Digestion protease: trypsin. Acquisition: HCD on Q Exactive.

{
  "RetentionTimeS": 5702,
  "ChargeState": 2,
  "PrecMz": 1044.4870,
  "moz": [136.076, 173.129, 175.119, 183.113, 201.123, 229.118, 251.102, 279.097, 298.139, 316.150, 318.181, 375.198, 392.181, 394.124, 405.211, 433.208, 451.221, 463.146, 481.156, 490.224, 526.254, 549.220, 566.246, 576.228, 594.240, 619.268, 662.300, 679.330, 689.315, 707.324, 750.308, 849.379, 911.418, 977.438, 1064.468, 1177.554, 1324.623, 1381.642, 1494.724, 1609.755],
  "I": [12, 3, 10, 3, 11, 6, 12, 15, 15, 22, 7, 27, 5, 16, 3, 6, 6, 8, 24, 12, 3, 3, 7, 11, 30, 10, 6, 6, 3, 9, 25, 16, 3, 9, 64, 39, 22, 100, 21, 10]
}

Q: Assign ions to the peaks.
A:
* 1381.642 = y12
* 1064.468 = y9
* 1177.554 = y10
* 594.240 = b5
* 375.198 = y3
* 750.308 = y6
* 481.156 = int. SDYD
* 1324.623 = y11
* 316.150 = b3
* 1494.724 = y13
* 394.124 = int. DYD
* 849.379 = y7
* 279.097 = int. DY
* 298.139 = b3-H2O
* 136.076 = imm. Y
* 490.224 = y4
* 251.102 = int. DY-CO
* 576.228 = b5-H2O
* 201.123 = b2
* 619.268 = y5
* 175.119 = y1
* 1609.755 = y14
* 977.438 = y8
* 707.324 = b6
* 566.246 = a5
* 318.181 = int. IGF
* 679.330 = a6
* 229.118 = int. DI
* 433.208 = int. DIGF
* 392.181 = int. YDI
* 183.113 = b2-H2O
* 173.129 = a2
* 405.211 = int. GFLS
* 911.418 = b8
* 689.315 = b6-H2O

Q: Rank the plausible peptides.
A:
1. LSDYDIGFLSQVMEDAER, very strong

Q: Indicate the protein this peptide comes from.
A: Uncharacterized protein (THSYN_18235, A0A2K8UAU0), residues 39 to 56.

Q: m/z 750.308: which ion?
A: For m/z 750.308, the assignment is y6: the last 6 residues (MEDAER), charge 1+.